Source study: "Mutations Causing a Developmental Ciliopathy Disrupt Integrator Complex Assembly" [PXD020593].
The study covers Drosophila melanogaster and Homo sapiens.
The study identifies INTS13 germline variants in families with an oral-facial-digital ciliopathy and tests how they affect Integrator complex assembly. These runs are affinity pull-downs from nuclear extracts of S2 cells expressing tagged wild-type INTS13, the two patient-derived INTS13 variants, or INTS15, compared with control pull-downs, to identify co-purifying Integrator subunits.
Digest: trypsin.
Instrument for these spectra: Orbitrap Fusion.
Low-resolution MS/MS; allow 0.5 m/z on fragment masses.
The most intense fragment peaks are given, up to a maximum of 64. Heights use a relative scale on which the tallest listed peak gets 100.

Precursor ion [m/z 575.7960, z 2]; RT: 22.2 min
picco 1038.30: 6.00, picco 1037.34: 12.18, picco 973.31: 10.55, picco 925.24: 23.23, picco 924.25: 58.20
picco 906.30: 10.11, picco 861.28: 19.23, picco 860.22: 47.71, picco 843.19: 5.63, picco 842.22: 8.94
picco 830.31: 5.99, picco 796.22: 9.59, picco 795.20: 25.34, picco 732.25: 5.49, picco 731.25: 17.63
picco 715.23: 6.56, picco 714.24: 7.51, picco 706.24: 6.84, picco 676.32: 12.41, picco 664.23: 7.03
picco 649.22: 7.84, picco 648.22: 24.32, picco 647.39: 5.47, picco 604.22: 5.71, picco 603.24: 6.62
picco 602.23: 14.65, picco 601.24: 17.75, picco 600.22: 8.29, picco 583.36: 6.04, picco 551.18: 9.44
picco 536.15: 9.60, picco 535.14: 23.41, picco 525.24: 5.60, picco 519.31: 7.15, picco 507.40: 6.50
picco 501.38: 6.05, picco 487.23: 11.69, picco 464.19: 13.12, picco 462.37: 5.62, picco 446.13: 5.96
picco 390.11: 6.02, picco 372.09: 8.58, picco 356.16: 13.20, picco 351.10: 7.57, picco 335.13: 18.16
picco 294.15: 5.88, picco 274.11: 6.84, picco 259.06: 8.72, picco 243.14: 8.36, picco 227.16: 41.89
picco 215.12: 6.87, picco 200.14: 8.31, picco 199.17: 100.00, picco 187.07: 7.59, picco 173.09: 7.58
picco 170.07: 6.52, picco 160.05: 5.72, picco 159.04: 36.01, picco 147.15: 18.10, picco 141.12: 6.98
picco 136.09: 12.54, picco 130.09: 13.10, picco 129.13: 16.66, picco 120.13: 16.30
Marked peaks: y1 147.15, y3 335.13, y4 464.19, y5 535.14, y6 648.22, y7 795.20, y8 924.25, y9 1037.34, y9++ 519.31, b2 227.16, b3 356.16, y1-H2O 129.13, y4-H2O 446.13, y8-H2O 906.30, a2 199.17, y5 isotope 536.15, y6 isotope 649.22, y7 isotope 796.22, y8 isotope 925.24, y9 isotope 1038.30
Proposed peptide: LLEM(ox)LAEGMK, probability 0.80 or LLEMLAEGM(ox)K, probability 0.15
These differ only in where the modification sits.
Precursor neutral mass: 1149.577 Da